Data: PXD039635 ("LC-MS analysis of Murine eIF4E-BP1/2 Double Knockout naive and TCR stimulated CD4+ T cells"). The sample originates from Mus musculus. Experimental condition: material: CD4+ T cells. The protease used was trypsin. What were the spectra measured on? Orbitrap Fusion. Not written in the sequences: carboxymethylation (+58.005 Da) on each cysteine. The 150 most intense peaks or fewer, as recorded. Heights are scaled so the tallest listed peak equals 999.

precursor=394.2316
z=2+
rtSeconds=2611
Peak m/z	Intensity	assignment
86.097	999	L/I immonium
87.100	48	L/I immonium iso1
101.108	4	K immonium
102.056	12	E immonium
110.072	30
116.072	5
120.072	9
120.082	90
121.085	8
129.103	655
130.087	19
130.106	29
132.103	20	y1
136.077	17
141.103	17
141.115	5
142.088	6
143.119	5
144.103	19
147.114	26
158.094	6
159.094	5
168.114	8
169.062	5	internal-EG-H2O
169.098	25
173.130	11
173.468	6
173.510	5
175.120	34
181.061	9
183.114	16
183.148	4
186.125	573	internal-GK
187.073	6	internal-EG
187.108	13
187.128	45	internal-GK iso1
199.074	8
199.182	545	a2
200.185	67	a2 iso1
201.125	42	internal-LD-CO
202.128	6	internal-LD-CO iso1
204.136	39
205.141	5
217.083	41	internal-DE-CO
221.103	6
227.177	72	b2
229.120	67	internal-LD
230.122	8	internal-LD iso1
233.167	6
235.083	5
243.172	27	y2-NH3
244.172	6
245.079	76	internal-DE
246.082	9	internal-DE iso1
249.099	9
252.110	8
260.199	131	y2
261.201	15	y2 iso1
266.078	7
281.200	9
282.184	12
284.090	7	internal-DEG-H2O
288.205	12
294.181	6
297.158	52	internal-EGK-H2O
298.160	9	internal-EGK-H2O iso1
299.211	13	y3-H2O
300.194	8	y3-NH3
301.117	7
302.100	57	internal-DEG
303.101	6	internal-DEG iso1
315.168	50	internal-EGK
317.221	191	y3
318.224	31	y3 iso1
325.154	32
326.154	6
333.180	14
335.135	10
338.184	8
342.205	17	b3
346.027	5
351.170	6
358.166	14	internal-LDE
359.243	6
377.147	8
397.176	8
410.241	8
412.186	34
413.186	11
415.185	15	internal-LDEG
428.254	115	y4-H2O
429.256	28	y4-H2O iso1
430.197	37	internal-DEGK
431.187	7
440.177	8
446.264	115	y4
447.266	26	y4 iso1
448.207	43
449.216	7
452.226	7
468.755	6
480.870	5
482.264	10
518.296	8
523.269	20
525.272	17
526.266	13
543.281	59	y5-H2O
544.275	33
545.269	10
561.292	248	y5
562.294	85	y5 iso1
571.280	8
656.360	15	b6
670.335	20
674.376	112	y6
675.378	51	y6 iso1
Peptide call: LLDEGKL
Conf.: very strong, 99%
Competing matches: none
Cleavages seen: 6 of 6; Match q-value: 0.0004; From protein: Tumor necrosis factor alpha-induced protein 8-like protein 2 (Tnfaip8l2, Q9D8Y7); Taxon: Mus musculus; Measured neutral mass: 786.449 Da; Residues whose order the peaks leave open: none